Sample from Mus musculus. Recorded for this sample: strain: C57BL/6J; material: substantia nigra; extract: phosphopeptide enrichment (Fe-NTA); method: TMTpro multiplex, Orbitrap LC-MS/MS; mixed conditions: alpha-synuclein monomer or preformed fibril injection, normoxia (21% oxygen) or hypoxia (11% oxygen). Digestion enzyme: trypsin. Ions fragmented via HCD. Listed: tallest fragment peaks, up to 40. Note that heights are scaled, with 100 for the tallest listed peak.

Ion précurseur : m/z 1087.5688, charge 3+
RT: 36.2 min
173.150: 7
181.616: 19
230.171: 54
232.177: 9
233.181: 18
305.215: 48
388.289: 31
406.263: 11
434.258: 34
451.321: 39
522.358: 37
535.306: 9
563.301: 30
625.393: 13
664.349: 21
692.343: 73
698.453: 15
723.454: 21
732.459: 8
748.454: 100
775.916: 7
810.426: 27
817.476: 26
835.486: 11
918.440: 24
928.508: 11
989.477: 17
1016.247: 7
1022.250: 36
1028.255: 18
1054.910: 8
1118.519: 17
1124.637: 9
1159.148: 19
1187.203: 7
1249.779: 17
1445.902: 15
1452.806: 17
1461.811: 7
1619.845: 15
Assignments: 305.22 -> intact tag | 406.26 -> a1 | 434.26 -> b1 | 451.32 -> y1 | 522.36 -> y2 | 535.31 -> a2 | 563.30 -> b2 | 625.39 -> y6-H3PO4²⁺ | 664.35 -> a3 | 692.34 -> b3 | 723.45 -> y8-H3PO4²⁺ | 748.45 -> y4 | 775.92 -> b8²⁺ | 810.43 -> b9-H3PO4²⁺ | 817.48 -> y5-H3PO4 | 918.44 -> b5 | 989.48 -> b6 | 1054.91 -> precursor-H3PO4³⁺ | 1118.52 -> b7 | 1124.64 -> b12-H3PO4²⁺ | 1249.78 -> y6-H3PO4 | 1445.90 -> y8-H3PO4 | 1619.85 -> b9-H3PO4
Proposed sequence: (tmtpro)-EEEPEAEK(tmtpro)S(ph)PVK(tmtpro)S(ph)PEAK(tmtpro) (prob. 99%)
Molecular formula: C112[13C]28H232N24[15N]8O50P2
Monoisotopic mass: 3259.6772 Da
Cleavages seen: 10 of 16
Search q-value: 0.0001
Protein match: Neurofilament medium polypeptide (Nefm, P08553)
Position in protein: 494-510
Species: Mus musculus
Measured neutral mass: 3259.685 Da